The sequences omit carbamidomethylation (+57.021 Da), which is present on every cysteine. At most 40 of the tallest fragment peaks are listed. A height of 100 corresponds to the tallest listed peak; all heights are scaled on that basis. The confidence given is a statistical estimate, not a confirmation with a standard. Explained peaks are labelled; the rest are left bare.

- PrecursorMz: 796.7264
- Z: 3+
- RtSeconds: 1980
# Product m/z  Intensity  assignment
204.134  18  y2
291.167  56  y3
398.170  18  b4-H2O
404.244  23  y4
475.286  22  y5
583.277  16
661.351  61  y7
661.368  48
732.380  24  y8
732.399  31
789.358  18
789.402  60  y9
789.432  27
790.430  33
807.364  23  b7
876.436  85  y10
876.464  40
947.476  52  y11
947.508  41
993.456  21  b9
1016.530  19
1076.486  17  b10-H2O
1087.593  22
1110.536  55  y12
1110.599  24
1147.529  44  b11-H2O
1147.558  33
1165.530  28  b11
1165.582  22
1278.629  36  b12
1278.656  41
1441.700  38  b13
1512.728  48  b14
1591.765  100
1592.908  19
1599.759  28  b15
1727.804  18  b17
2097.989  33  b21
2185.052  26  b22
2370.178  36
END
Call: EGTQYDLSVTALYASGAGEALSGK (99%)
Bonds covered: 13 of 23
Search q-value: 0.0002
Observed mass: 2387.157 Da
Stretches of unproven order: E1-L7, S8-V9, T10-A11, G18-E19, G23-K24

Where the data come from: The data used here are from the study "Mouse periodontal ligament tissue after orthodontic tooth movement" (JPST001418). The sample was taken from Mus musculus. The study profiles the extracellular matrix proteome of mouse molar periodontal ligament and how it changes under mechanical loading. Orthodontic tooth movement was induced with a coil spring for 14 days, the contralateral molar served as control, and the mesial (compression) and distal (tension) sides of the ligament were laser-microdissected and analysed separately. Recorded for this sample: strain: C57BL/6J; material: periodontal ligament, distal side (tension); treatment: orthodontic tooth movement (Ni-Ti coil spring, 25 gf); time: 14 days. Enzyme used for proteolysis: trypsin. Data acquired on TripleTOF 5600.